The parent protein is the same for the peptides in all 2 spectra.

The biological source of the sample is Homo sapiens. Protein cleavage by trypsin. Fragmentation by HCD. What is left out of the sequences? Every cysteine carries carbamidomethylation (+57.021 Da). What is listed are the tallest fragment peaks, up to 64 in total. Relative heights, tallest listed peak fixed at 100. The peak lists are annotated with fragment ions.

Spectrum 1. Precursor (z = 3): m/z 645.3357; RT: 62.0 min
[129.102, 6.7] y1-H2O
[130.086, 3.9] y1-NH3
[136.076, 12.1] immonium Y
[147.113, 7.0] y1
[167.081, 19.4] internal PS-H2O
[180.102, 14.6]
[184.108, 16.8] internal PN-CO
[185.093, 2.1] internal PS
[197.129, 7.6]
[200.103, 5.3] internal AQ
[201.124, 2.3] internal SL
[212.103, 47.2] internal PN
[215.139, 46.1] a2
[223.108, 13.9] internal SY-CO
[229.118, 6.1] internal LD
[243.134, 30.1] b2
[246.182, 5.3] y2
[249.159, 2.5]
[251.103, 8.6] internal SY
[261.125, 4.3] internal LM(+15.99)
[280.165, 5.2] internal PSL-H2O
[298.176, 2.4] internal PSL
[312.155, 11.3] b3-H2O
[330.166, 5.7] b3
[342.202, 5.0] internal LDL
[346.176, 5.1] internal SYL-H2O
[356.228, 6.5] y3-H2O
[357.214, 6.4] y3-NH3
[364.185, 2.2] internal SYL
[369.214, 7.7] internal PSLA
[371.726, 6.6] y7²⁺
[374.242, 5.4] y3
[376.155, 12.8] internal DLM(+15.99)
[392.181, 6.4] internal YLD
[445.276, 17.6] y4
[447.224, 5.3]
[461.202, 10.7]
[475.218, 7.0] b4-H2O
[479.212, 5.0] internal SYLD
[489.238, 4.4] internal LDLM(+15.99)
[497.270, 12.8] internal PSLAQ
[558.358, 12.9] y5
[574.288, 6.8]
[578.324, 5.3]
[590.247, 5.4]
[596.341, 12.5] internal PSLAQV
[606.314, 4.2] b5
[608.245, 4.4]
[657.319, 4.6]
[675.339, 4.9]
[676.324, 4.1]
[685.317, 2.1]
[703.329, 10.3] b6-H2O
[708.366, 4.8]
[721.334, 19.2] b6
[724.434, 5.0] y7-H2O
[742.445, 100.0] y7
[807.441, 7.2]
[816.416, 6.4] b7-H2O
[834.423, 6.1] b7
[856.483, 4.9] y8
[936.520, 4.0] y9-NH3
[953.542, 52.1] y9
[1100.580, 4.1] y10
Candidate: LESYLDLM(+15.99)PNPSLAQVK
Confidence: 99%

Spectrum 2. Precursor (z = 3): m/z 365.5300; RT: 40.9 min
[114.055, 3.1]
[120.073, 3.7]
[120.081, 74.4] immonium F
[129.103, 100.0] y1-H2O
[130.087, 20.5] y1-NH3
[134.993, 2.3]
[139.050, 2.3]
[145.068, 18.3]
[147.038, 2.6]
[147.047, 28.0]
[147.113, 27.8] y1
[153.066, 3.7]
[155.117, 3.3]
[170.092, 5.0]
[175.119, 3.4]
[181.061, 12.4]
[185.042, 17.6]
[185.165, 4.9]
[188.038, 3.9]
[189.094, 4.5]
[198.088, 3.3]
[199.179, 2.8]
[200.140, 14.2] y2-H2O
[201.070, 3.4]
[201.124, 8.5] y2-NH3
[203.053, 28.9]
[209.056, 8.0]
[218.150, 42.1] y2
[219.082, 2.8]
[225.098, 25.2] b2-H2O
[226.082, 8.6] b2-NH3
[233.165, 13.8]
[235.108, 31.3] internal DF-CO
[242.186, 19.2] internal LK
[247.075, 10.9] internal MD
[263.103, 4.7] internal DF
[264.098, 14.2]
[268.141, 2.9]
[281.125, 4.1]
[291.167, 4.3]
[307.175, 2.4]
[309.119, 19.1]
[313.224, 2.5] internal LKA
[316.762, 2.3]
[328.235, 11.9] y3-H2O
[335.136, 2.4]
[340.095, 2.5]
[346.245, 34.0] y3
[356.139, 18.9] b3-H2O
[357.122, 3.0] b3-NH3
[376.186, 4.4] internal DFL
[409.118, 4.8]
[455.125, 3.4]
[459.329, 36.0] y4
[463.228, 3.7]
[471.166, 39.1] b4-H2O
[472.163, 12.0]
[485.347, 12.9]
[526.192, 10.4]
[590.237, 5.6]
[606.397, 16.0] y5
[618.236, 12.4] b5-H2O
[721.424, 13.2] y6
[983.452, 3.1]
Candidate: QNMDFLKAK
Confidence: 90%

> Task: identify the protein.
HAUS augmin-like complex subunit 1 (HAUS1, Q96CS2).

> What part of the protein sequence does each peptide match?
QNMDFLKAK (180-188), LESYLDLMPNPSLAQVK (238-254).

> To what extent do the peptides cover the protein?
Of 278 residues, they cover 26 (9%).